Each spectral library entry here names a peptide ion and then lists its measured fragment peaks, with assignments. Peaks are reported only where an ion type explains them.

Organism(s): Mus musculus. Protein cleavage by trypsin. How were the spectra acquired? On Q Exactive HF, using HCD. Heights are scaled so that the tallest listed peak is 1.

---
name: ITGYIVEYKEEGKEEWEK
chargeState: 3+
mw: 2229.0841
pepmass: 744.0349
Mz: [185.164,187.144,193.096,197.128,213.159,215.139,221.091,254.150,258.144,322.139,334.175,407.229,435.222,462.231,530.302,591.276,720.317,727.845,758.412,792.366,841.896,898.439,905.431,979.969,999.476,1008.483,1008.988,1016.479,1034.473,1059.009,1145.500,1163.521,1291.615,1454.670,1583.724,1682.783]
abundance: [0.14,1.00,0.08,0.11,0.11,0.46,0.09,0.20,0.09,0.27,0.16,0.23,0.18,0.15,0.16,0.10,0.12,0.14,0.28,0.17,0.39,0.29,0.18,0.09,0.08,0.54,0.96,0.11,0.14,0.42,0.11,0.27,0.24,0.23,0.22,0.11]
annotation: ["int IV-CO","a2","int GY-CO","b2-H2O","int IV","b2","int GY","b3-H2O","y2-H2O","int TGY","int GYI","a4","b4","y3","b5-H2O","y4","y5","y11++","b7-H2O","y12++","y13++","y14++","y7","y15++","y16-H2O++","y16++","y16++ isotope","y8-H2O","y8","y17++","y9-H2O","y9","y10","y11","y12","y13"]
Match confidence: 99%

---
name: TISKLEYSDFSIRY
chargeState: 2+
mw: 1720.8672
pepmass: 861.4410
Mz: [120.081,136.075,173.127,187.144,201.123,215.138,216.134,302.169,525.338,543.347,685.364,754.373,800.383,887.422,1037.508,1050.491,1161.527,1179.526,1292.613]
abundance: [0.20,0.18,0.12,0.64,0.15,0.36,0.81,0.12,0.15,0.21,0.47,0.32,0.20,0.43,0.14,0.68,0.16,1.00,0.96]
annotation: ["immonium F","immonium Y","int IS-CO","a2","int IS","b2","int SK","b3","b5-H2O","b5","y5","y12++","y6","y7","b9","y8","y9-H2O","y9","y10"]
Match confidence: 99%

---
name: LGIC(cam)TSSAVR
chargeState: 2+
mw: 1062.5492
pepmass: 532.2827
Mz: [86.097,133.043,143.118,158.093,171.113,175.119,284.198,331.143,390.685,519.288,620.336,780.366,950.475]
abundance: [1.00,0.09,0.17,0.05,0.14,0.22,0.05,0.05,0.08,0.17,0.33,0.41,0.10]
annotation: ["immonium L/I","immonium C(cam)","a2","y1-NH3","b2","y1","b3","int GIC(cam)","y7++","y5","y6","y7","y9"]
Match confidence: 99%